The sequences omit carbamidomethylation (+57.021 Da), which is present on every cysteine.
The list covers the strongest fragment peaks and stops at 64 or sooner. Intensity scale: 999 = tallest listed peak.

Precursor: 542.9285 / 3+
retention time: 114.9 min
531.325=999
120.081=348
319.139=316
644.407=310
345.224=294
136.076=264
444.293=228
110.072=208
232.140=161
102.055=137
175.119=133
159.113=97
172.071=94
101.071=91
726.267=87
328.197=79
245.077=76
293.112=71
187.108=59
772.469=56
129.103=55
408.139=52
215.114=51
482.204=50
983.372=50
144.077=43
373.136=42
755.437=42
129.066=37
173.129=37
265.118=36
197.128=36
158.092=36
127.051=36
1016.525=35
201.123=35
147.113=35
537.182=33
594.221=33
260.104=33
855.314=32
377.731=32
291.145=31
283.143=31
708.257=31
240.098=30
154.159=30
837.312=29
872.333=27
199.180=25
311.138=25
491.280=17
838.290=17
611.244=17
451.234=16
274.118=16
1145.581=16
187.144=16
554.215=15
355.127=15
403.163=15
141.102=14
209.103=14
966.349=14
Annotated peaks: 175.119 = y1 +R | 232.140 = y2 +G | 345.224 = y3 +L | 444.293 = y4 +V | 531.325 = y5 +S | 644.407 = y6 +I | 772.469 = y7 +Q | 1145.581 = y10 +EDE | 172.071 = b2 +NG | 319.139 = b3 +F | 482.204 = b4 +Y | 611.244 = b5 +E | 726.267 = b6 +D | 855.314 = b7 +E | 983.372 = b8 +Q | 158.092 = y1-17 | 215.114 = y2-17 | 328.197 = y3-17 | 755.437 = y7-17 | 377.731 = y7-18^2 | 594.221 = b5-17 | 708.257 = b6-18 | 838.290 = b7-17 | 966.349 = b8-17 | 144.077 = a2 | 291.145 = a3 | 159.113 = int. SV-28 | 173.129 = int. IS-28 | 187.108 = int. SV | 201.123 = int. IS | 245.077 = int. ED | 265.118 = int. YE-28 | 283.143 = int. FY-28 | 293.112 = int. YE | 311.138 = int. FY | 355.127 = int. DEQ-18 | 373.136 = int. DEQ | 408.139 = int. YED | 537.182 = int. YEDE | 101.071 = Imm-Q | 102.055 = Imm-E | 120.081 = Imm-F | 136.076 = Imm-Y
Top hit: NGFYEDEQISVLGR
Confidence in the match: 99%
Molecular formula: C71H107N19O25
Monoisotopic mass: 1625.7686 Da
Precursor mass error: -3.0 ppm
Intensity explained: 86%
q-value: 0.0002

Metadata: The sample was taken from Aedes aegypti aegypti. Eggshells enriched by Dounce homogenization and filtration, extracted in 6 M guanidine HCl, ethanol precipitated, run 1 cm into SDS-PAGE gel, in-gel trypsin/LysC digestion, Q Exactive Plus nanoESI LC-MS/MS. Recorded for this sample: material: eggshell from mature ovarian follicles; extract: 6 M guanidine hydrochloride extraction, gel band; time: 4 days after blood meal. Enzymatic digestion was performed using trypsin. These spectra were measured on Q Exactive Plus.